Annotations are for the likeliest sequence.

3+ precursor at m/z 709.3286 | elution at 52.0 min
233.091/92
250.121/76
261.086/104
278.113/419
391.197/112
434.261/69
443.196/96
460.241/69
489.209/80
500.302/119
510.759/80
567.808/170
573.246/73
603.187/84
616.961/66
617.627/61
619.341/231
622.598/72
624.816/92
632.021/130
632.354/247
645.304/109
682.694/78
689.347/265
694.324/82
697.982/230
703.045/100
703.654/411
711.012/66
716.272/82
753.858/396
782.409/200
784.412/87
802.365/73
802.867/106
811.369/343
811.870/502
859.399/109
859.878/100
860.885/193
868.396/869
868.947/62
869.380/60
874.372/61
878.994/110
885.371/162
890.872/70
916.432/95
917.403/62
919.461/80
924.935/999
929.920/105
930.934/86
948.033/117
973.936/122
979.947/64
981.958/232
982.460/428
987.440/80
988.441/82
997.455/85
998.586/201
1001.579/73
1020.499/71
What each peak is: a2 at 250.121, b2-NH3 at 261.086, b2 at 278.113, b3 at 391.197, y4 at 434.261, y8(2+) at 460.241, y9(2+) at 510.759, y16(3+) at 616.961, y6 at 619.341, y11(2+) at 624.816, precursor-NH3(3+) at 703.654, y13(2+) at 753.858, y7 at 782.409, y14-H2O(2+) at 802.365, y14-NH3(2+) at 802.867, y14(2+) at 811.369, y14(2+) iso1 at 811.870, y15-H2O(2+) at 859.399, y15-NH3(2+) at 859.878, y15(2+) at 868.396, y16-NH3(2+) at 916.432, y8 at 919.461, y16(2+) at 924.935, y17(2+) at 981.958, y17(2+) iso1 at 982.460, y9 at 1020.499
Sequence: YNLNDEEDLTHYGQSLSK, probability 0.99
Elemental formula: C91H136N24O35 | Monoisotopic mass: 2124.9600 Da | Intensity explained: 61% | Bonds covered: 11 of 17 | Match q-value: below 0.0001

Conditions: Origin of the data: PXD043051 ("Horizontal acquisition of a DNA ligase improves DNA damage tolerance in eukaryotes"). The origin of the sample is Adineta vaga. Experimental condition: material: whole animal soluble protein extract. The peptides come from proteins digested with trypsin. Acquisition was done on timsTOF Pro.